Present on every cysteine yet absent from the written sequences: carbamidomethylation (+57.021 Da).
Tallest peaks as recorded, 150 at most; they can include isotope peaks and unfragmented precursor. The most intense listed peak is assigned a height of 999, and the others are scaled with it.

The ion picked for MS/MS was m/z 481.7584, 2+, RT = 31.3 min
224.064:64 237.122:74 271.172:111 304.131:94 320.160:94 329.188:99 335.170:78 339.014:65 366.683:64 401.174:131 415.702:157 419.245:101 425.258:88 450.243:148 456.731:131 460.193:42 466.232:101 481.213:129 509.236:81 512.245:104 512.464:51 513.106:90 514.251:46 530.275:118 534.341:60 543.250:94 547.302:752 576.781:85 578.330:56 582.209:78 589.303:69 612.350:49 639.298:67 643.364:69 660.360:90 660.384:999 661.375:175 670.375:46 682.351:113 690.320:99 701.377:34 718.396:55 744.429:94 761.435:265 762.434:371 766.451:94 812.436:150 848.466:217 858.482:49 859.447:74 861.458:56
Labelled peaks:
660.384  y5
547.302  y4
761.435  y6
848.466  y7
530.275  y4-17
419.245  y3
643.364  y5-17
Best candidate: NSTIQMIR [0.99]
Mods: none; Theoretical neutral mass: 961.5015 Da

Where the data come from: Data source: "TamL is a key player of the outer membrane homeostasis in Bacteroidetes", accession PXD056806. Material from Flavobacterium johnsoniae was analysed. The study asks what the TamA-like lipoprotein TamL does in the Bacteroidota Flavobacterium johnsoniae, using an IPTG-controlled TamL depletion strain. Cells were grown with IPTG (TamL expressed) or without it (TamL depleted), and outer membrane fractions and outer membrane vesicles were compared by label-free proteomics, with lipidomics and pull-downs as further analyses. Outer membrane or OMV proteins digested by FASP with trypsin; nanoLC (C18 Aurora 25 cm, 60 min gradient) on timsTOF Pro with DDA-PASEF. Sample details: medium: CYE medium. Enzyme: trypsin. The peptides were measured on timsTOF Pro.